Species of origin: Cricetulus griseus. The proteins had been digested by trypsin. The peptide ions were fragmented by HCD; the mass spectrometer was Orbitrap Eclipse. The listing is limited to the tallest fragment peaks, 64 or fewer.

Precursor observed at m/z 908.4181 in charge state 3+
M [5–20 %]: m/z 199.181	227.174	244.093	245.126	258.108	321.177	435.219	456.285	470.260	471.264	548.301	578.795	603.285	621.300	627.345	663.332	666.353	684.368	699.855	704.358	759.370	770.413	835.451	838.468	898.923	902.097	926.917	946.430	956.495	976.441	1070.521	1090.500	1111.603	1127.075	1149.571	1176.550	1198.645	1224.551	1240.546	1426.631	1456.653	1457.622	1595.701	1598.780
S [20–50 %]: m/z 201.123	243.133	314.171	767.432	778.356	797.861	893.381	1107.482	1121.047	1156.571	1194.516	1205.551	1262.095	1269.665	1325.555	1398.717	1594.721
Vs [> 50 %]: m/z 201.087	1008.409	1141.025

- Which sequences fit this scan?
  AELETEVVREIEMSVDDDDINSSK (confidence 0.99)

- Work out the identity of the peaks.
    321.177 y3
  435.219 y4
  548.301 y5
  663.332 y6
  778.356 y7
  893.381 y8
  1008.409 y9
  1107.482 y10
  1194.516 y11
  1325.555 y12
  926.917 y16^2
  976.441 y17^2
  1090.500 y19^2
  1141.025 y20^2
  1205.551 y21^2
  1262.095 y22^2
  201.087 b2
  314.171 b3
  1156.571 b10
  578.795 b10^2
  1269.665 b11
  1398.717 b12
  699.855 b12^2
  1598.780 b14-H2O
  243.133 EL internal

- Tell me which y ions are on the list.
  y3, y4, y5, y6, y7, y8, y9, y10, y11, y12, y16, y17, y19, y20, y21 and y22.

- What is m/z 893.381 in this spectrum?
  m/z 893.381 is y8: the last 8 residues (DDDINSSK), charge 1+.